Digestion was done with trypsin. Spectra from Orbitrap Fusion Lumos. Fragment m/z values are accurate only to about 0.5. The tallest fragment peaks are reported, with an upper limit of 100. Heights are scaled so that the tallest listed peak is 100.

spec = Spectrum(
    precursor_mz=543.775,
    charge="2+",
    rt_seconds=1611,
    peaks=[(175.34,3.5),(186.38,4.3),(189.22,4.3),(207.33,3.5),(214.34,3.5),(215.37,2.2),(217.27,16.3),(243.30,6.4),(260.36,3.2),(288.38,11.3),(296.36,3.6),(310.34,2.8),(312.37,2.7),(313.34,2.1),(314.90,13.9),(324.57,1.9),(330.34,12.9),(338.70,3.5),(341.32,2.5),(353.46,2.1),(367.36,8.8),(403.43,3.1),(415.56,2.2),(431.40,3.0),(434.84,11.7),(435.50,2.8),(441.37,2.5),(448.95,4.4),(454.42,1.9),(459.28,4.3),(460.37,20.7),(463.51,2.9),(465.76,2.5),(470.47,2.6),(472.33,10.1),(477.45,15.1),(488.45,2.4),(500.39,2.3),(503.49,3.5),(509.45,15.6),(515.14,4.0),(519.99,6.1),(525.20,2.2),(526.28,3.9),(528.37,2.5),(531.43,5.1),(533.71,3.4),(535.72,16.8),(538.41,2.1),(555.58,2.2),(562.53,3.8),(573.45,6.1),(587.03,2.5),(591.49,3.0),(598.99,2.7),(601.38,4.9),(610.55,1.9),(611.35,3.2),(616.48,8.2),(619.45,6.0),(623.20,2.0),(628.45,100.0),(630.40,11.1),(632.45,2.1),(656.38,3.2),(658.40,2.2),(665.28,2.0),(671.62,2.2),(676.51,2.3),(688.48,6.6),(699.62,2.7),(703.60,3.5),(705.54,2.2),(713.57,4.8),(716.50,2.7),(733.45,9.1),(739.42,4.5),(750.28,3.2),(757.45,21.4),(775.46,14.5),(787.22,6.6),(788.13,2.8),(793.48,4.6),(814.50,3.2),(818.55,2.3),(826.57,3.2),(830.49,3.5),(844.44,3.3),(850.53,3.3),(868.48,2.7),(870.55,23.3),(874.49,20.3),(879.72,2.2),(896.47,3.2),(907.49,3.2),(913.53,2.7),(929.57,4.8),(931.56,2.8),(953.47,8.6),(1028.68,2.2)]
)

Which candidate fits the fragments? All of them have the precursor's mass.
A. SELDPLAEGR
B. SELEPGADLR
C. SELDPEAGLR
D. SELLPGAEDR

B (SELEPGADLR). The counts of b and y ions that match are 7 for A, 13 for B, 9 for C and 7 for D.

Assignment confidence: 99%
Fragment annotation:
175.34,y1
189.22,a2
217.27,b2
288.38,y2
312.37,b3-H2O
314.90,y6 2+
330.34,b3
403.43,y3
431.40,a4
441.37,b4-H2O
459.28,b4
531.43,y5
535.72,parent-NH3 2+
538.41,b5-H2O
610.55,y6-H2O
628.45,y6
757.45,y7
870.55,y8